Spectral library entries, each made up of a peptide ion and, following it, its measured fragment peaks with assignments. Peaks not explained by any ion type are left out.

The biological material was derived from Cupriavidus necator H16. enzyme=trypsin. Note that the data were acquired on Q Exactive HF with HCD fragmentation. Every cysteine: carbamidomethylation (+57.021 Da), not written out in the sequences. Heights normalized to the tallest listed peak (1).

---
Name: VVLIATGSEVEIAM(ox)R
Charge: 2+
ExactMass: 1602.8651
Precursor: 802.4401
x: [157.13, 171.15, 175.12, 185.13, 185.16, 199.14, 199.18, 201.12, 213.16, 227.18, 229.12, 298.21, 312.23, 322.15, 326.24, 393.19, 397.28, 397.31, 425.31, 496.35, 506.28, 581.28, 635.32, 637.82, 670.39, 734.39, 799.43, 863.43, 886.46, 943.48, 950.46, 1007.48, 1044.53, 1108.53, 1115.57, 1161.56, 1179.57, 1228.66, 1292.65, 1405.74]
y: [0.097, 0.286, 0.251, 0.106, 0.066, 0.918, 0.221, 0.104, 0.110, 0.207, 0.056, 0.122, 1.000, 0.045, 0.084, 0.137, 0.112, 0.101, 0.139, 0.044, 0.099, 0.064, 0.145, 0.051, 0.061, 0.169, 0.048, 0.095, 0.109, 0.292, 0.145, 0.487, 0.370, 0.557, 0.488, 0.139, 0.776, 0.160, 0.206, 0.079]
ann: ["int IA-CO", "a2", "y1", "int IA", "int VL-CO", "b2", "int LI-CO", "int EV-CO", "int VL", "int LI", "int EV", "int LIA", "b3", "y2", "int VLI", "y3", "int VLIA", "a4", "b4", "b5", "y4", "y11-H2O^2", "y5", "y12-H2O^2", "y6-CH4SO", "y6", "y7-CH4SO", "y7", "y8-CH4SO", "y9-CH4SO", "y8", "y9", "y10-CH4SO", "y10", "y11-CH4SO", "y11-H2O", "y11", "y12-CH4SO", "y12", "y13"]
Match probability: 99%

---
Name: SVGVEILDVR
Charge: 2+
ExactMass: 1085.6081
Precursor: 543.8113
x: [84.05, 86.10, 102.06, 129.10, 157.10, 159.11, 175.12, 187.11, 201.12, 215.14, 226.12, 229.12, 243.13, 244.13, 274.19, 286.14, 315.20, 325.19, 343.20, 372.19, 389.21, 399.22, 454.23, 472.24, 485.27, 502.30, 615.38, 726.42, 744.43, 843.49, 900.51]
y: [0.033, 0.206, 0.078, 0.172, 0.075, 1.000, 0.061, 0.302, 0.019, 0.018, 0.016, 0.024, 0.023, 0.287, 0.448, 0.044, 0.094, 0.012, 0.037, 0.010, 0.064, 0.021, 0.018, 0.014, 0.011, 0.107, 0.173, 0.032, 0.370, 0.048, 0.626]
ann: ["imm. E-H2O", "imm. L/I", "imm. E", "int VG-CO", "int VG", "a2", "y1", "b2", "int VE-CO", "int EI-CO", "b3-H2O", "int VE", "int EI", "b3", "y2", "int GVE", "a4", "b4-H2O", "b4", "y3-NH3", "y3", "int GVEI", "b5-H2O", "b5", "y4-NH3", "y4", "y5", "y6-H2O", "y6", "y7", "y8"]
Match probability: 99%

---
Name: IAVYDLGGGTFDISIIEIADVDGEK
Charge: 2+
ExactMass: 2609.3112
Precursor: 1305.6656
x: [185.13, 235.14, 243.13, 263.14, 279.10, 284.20, 300.16, 333.18, 378.17, 392.18, 399.22, 448.20, 463.22, 534.29, 544.28, 547.27, 562.29, 647.38, 662.30, 675.37, 732.39, 733.34, 929.47, 947.48, 957.45, 975.46, 1076.53, 1088.55, 1191.57, 1201.63, 1209.58, 1270.66, 1288.67, 1296.65, 1384.71, 1391.69, 1401.75, 1504.77, 1516.78, 1663.84, 1746.88, 1764.90, 1821.91, 1860.93, 1861.92, 1878.93, 1917.95, 1935.96, 2049.04, 2164.07, 2327.13]
y: [0.478, 0.057, 0.088, 0.071, 0.068, 0.490, 0.056, 0.277, 0.285, 0.089, 0.082, 0.337, 0.157, 0.121, 0.175, 0.355, 0.537, 0.086, 0.446, 0.133, 0.065, 0.787, 0.070, 0.112, 0.066, 0.707, 0.070, 0.735, 0.066, 0.271, 0.166, 0.058, 0.884, 0.062, 0.062, 0.090, 0.370, 0.067, 0.369, 0.460, 0.073, 0.255, 0.281, 0.056, 0.070, 0.445, 0.136, 1.000, 0.256, 0.246, 0.058]
ann: ["b2", "int VY-CO", "int IE", "int VY", "int YD", "b3", "int IAD", "y3", "int VYD", "int YDL", "int IADV", "y4", "int FDIS", "a5", "b5-H2O", "y5", "b5", "a6", "y6", "b6", "b7", "y7", "b10-H2O", "b10", "y9-H2O", "y9", "b11-H2O", "y10", "b12-H2O", "y11", "b12", "y12-H2O", "y12", "parent-H2O^2", "y13-NH3", "b14-H2O", "y13", "b15-H2O", "y14", "y15", "b17-H2O", "b17", "y17", "y18-H2O", "y18-NH3", "y18", "y19-H2O", "y19", "y20", "y21", "y22"]
Match probability: 99%